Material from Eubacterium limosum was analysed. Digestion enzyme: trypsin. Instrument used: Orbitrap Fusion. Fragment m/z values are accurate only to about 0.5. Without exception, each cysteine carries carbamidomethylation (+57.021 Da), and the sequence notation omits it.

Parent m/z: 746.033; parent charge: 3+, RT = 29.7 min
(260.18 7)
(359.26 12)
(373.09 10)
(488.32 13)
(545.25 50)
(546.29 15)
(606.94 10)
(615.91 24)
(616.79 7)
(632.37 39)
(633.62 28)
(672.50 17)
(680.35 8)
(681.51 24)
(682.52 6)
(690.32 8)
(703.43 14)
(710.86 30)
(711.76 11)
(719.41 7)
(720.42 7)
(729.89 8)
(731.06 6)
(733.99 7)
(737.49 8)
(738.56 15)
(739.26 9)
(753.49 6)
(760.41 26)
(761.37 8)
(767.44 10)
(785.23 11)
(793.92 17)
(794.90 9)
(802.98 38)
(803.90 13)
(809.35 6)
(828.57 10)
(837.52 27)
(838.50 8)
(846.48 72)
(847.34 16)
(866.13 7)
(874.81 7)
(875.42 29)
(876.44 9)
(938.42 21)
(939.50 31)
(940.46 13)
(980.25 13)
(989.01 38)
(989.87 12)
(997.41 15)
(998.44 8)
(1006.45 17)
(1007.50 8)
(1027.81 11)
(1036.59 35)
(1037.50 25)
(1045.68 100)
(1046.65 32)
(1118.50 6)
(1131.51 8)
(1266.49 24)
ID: GHIVTTETYEVMDGASGEVIK
Conf.: secure, 99%
Elemental formula: C96H154N24O35S
Calculated monoisotopic mass: 2235.0729 Da
Cleavages seen: 11 of 20
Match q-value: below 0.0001
Neutral mass: 2235.077 Da
Order taken from the database: G1-E10
Assignments:
(260.18 7) y_2
(359.26 12) y_3
(373.09 10) none
(488.32 13) y_4
(545.25 50) y_5
(546.29 15) y_5 M+1
(606.94 10) b_11-H2O 2+
(615.91 24) b_11 2+
(616.79 7) none
(632.37 39) y_6
(633.62 28) none
(672.50 17) b_12-H2O 2+
(680.35 8) none
(681.51 24) b_12 2+
(682.52 6) none
(690.32 8) y_13-H2O 2+
(703.43 14) y_7
(710.86 30) none
(711.76 11) none
(719.41 7) none
(720.42 7) none
(729.89 8) b_13-H2O 2+
(731.06 6) none
(733.99 7) none
(737.49 8) none
(738.56 15) none
(739.26 9) b_13 2+
(753.49 6) none
(760.41 26) y_8
(761.37 8) y_8 M+1
(767.44 10) b_14 2+
(785.23 11) none
(793.92 17) b_15-H2O 2+
(794.90 9) none
(802.98 38) b_15 2+
(803.90 13) none
(809.35 6) none
(828.57 10) none
(837.52 27) b_16-H2O 2+
(838.50 8) none
(846.48 72) b_16 2+
(847.34 16) none
(866.13 7) none
(874.81 7) b_17 2+
(875.42 29) y_9
(876.44 9) y_9 M+1
(938.42 21) none
(939.50 31) b_18 2+
(940.46 13) none
(980.25 13) none
(989.01 38) b_19 2+
(989.87 12) none
(997.41 15) none
(998.44 8) none
(1006.45 17) y_10
(1007.50 8) y_10 M+1
(1027.81 11) none
(1036.59 35) b_20-H2O 2+
(1037.50 25) none
(1045.68 100) b_20 2+
(1046.65 32) none
(1118.50 6) none
(1131.51 8) b_10
(1266.49 24) none